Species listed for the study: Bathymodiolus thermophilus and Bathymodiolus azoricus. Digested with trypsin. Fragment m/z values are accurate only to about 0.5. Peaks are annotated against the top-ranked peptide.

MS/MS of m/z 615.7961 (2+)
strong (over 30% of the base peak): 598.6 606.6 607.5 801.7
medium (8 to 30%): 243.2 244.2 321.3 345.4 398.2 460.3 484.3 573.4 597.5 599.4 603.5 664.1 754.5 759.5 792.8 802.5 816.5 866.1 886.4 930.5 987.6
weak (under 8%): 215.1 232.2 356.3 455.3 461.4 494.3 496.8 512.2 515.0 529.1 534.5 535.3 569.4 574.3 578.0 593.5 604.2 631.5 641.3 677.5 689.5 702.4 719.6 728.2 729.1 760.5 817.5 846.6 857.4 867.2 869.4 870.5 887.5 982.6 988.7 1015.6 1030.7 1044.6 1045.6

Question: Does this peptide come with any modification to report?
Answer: No, none to report.

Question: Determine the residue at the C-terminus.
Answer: That is arginine (R).

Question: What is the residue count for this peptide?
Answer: 12 residues.

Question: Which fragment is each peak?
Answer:
* 232.2 = y2
* 345.4 = y3
* 460.3 = y4
* 573.4 = y5
* 702.4 = y6
* 759.5 = y7
* 816.5 = y8
* 930.5 = y9
* 987.6 = y10
* 494.3 = y10²⁺
* 1044.6 = y11
* 886.4 = b9
* 215.1 = y2-NH3
* 398.2 = b4-NH3
* 455.3 = b5-NH3
* 512.2 = b6-NH3
* 641.3 = b7-NH3
* 754.5 = b8-NH3
* 869.4 = b9-NH3
* 982.6 = b10-NH3
* 606.6 = parent-H2O²⁺
* 461.4 = y4 isotope
* 574.3 = y5 isotope
* 760.5 = y7 isotope
* 817.5 = y8 isotope
* 887.5 = b9 isotope
* 988.7 = y10 isotope
* 1045.6 = y11 isotope

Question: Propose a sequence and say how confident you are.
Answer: WGGNGGEIDLGR (0.99)

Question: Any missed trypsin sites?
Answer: No, none.

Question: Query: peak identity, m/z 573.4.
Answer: You are looking at y5 at m/z 573.4, which corresponds to the last 5 residues (IDLGR), charge 1+.